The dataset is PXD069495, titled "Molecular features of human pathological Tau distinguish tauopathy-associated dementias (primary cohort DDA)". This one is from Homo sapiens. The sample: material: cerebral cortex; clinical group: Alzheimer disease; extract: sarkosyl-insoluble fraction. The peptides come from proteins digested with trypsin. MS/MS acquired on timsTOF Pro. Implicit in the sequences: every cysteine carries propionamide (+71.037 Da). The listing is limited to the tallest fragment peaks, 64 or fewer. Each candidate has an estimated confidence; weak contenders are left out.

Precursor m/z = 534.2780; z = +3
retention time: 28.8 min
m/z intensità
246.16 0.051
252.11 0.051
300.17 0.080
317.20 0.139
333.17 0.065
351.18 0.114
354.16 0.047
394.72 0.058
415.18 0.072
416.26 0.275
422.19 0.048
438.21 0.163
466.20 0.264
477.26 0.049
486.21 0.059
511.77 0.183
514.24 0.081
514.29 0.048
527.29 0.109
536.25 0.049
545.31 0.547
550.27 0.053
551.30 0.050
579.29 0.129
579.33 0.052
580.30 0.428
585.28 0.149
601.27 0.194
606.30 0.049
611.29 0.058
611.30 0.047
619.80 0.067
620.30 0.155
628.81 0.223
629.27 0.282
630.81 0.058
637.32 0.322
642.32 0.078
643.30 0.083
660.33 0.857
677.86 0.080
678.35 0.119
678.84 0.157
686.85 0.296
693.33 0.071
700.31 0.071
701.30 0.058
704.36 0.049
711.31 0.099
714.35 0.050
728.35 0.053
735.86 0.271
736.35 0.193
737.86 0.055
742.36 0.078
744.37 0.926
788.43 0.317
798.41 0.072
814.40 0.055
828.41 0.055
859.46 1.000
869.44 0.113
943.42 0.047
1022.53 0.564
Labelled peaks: 859.46 = y8, 744.37 = y13++, 660.33 = y6, 1022.53 = y9, 545.31 = y5, 580.30 = y10++, 637.32 = y11++, 788.43 = y7, 686.85 = y12++, 416.26 = y4, 735.86 = y13-NH3++, 466.20 = internal DVNH, 628.81 = y11-NH3++, 511.77 = y9++, 317.20 = y3, 579.29 = b5, 678.35 = y12-NH3++, 351.18 = internal VNH, 527.29 = y5-H2O, 643.30 = y6-NH3, 514.24 = internal VNHY, 300.17 = y3-NH3, 677.86 = y12-H2O++, 742.36 = b6, 642.32 = y6-H2O, 415.18 = internal NHY, 486.21 = internal NHYA, 394.72 = y7++, 246.16 = y2, 551.30 = a5
Plausible peptides:
#1 IDVNHYAKDEVAAR, 99%
Elemental formula: C69H109N21O23; Monoisotopic mass: 1599.8005 Da; Bonds covered: 12 of 13; Protein match: Spectrin alpha chain, non-erythrocytic 1 (SPTAN1, Q13813); Species: Homo sapiens; Termini: one end was not made by the enzyme